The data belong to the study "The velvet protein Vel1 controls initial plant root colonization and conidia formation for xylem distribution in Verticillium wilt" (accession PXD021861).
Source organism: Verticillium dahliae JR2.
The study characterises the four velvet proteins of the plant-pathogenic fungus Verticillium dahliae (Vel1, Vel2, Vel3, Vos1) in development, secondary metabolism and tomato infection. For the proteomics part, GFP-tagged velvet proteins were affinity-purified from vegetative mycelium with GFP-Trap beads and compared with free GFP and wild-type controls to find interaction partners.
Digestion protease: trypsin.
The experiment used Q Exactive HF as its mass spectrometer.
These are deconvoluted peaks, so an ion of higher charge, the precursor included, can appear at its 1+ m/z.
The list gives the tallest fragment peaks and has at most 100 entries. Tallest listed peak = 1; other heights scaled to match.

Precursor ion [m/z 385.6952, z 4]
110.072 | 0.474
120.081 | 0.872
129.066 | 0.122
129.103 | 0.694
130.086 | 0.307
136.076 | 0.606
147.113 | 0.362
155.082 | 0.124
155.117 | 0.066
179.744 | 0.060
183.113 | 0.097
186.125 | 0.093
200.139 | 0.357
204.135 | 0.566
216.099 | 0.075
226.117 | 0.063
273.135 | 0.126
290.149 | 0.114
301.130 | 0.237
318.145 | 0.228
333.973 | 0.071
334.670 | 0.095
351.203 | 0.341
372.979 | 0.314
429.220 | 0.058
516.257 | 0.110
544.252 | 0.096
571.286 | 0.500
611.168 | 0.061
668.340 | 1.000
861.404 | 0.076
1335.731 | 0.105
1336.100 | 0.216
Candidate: TNLDKYHPGYFGK
How sure: almost certain
Elemental formula: C72H102N18O20 | Explained intensity: 78% | From protein: Large ribosomal subunit protein uL15 (BJF96_g8253, A0A2J8FAG5) | Position in protein: 43-55 | Organism: Verticillium dahliae | Observed mass: 1538.752 Da | Order not shown by the fragments: T1-N2, L3-H7, G9-Y10
Fragment ions:
ion	m/z
H immonium	110.072
F immonium	120.081
y1-H2O	129.103
y1-NH3	130.086
Y immonium	136.076
y1	147.113
internal PG	155.082
y2-H2O	186.125
y2	204.135
b2	216.099
internal YH-CO	273.135
internal YH	301.130
internal PGY	318.145
y6++	334.670
y3	351.203
internal DKYH	544.252
y5	571.286
y6	668.340